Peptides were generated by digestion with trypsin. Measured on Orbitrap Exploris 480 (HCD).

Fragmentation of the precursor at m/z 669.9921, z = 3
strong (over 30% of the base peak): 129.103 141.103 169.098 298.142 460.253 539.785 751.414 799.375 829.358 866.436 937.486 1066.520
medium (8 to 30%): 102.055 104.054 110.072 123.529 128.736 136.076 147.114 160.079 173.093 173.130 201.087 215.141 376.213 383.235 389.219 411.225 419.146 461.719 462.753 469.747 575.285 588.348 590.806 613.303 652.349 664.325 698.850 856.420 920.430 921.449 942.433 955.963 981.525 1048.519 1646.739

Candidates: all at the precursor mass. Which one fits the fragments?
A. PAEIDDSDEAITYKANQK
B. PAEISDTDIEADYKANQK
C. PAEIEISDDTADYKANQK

Best fit: B
Series b and y, matched ions: 12 for A, 17 for B and 14 for C.

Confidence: 99%
Peak assignments: b2 (169.098), a2 (141.103), b8 (829.358), b3 (298.142), y1-H2O (129.103), y9 (1066.520), y8 (937.486), y14²⁺ (799.375), y4 (460.253), y6 (751.414), y7 (866.436), y16²⁺ (920.430), y1 (147.114), Imm-Y (136.076), y5 (588.348), int. SDTD (419.146), Imm-E (102.055), y17²⁺ (955.963), y9-H2O (1048.519), int. AE (201.087), b9 (942.433), parent-NH3³⁺ (664.325), b4 (411.225), y3 (389.219), y6²⁺ (376.213), int. AE-CO (173.093)